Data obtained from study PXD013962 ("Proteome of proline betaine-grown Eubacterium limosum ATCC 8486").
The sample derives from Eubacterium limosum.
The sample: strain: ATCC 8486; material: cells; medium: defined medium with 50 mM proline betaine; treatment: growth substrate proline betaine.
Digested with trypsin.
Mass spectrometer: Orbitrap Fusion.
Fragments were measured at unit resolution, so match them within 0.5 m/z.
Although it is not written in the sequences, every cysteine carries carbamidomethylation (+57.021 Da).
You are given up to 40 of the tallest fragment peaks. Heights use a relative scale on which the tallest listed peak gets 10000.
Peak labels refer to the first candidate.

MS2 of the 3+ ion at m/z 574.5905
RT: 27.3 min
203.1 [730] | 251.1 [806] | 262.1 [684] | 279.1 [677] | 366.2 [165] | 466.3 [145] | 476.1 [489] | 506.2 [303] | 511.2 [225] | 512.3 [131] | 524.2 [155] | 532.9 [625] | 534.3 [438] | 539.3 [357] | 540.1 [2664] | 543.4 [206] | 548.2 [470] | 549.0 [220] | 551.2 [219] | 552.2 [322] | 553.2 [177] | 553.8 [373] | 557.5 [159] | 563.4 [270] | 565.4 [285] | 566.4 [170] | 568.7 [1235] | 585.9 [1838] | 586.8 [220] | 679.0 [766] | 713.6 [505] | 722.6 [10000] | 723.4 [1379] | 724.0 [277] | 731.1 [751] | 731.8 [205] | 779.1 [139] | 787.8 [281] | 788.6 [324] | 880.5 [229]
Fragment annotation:
- y2 +SR, 262.1
- y4 +ED, 506.2
- y10++, 585.9
- y11++ +W, 679.0
- y12++ +S, 722.6
- y13++ +M, 787.8
- b2 +FM, 279.1
- b12++, 731.1
- b4-H2O, 534.3
- a2, 251.1
- precursor-H2O+++, 568.7
Candidate: FMSWPTHESLEDSR
Match confidence: 90%
Could also be: nothing close
Modifications: none | Formula: C75H108N20O25S | Intensity explained: 60% | Bond coverage: 6 of 13 | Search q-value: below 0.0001 | Order not fixed by the main ion series: P5-L10, E11-D12, S13-R14